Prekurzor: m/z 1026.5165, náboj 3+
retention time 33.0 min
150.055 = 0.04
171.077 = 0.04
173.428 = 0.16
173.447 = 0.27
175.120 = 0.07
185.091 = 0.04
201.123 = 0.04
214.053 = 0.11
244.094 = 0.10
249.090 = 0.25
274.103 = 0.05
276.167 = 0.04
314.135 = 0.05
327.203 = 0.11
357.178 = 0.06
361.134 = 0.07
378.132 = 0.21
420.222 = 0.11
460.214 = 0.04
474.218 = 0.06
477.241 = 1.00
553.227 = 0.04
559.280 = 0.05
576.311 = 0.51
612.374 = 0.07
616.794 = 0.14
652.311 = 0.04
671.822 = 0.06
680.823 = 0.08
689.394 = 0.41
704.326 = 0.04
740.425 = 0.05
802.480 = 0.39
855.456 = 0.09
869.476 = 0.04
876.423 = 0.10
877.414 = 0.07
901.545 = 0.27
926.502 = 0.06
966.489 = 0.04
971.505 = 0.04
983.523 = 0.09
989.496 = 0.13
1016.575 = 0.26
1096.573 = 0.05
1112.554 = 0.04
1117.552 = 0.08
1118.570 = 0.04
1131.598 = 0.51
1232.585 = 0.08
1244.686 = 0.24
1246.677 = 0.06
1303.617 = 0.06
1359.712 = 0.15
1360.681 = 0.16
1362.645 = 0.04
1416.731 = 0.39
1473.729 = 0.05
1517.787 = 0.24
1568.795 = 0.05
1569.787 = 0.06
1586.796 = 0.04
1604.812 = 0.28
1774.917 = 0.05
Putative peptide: TM[+15.9949]EPTKTALQDAGLSTGDIDDVLLVGGSTR
Confidence: 99%
Alternative assignments: none
Modified residues: oxidation on M2; Chemical formula: C128H217N35O50S; Theoretical neutral mass: 3076.5234 Da; Bonds covered: 24 of 29; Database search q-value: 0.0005; Neutral mass: 3076.528 Da; Order not fixed by the main ion series: T1-M2, P4-K6, T7-A8, G27-S28
Identified fragments: 477.241 (y5), 576.311 (y6), 1131.598 (y11), 689.394 (y7), 1416.731 (y14), 802.480 (y8), 1604.812 (y16), 901.545 (y9), 1016.575 (y10), 249.090 (b2), 1244.686 (y12), 1517.787 (y15), 378.132 (b3), 1359.712 (y13), 616.794 (b11 2+), 989.496 (b9), 420.222 (y4), 327.203 (internal PTK), 244.094 (internal QD), 876.423 (b8), 680.823 (b13 2+), 1232.585 (b11), 1117.552 (b10), 175.120 (y1), 612.374 (internal PTKTAL), 361.134 (internal STGD), 1303.617 (b12), 357.178 (internal LQD), 671.822 (b13-H2O 2+), 559.280 (b10 2+), 274.103 (internal TGD), 1774.917 (y18), 1473.729 (b14), 314.135 (b3-CH4SO), 460.214 (y5-NH3), 201.123 (internal LS), 1586.796 (y16-H2O), 652.311 (b12 2+), 276.167 (y2), 704.326 (b6), 185.091 (b2-CH4SO)

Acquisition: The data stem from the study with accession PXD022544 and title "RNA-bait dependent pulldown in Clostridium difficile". The sample was taken from Clostridioides difficile 630. The sample: strain: 630; material: cell lysate; extract: RNA-bait pull-down eluate (streptavidin beads). Proteins were proteolysed with trypsin. How were the spectra acquired? On Orbitrap Fusion, using HCD.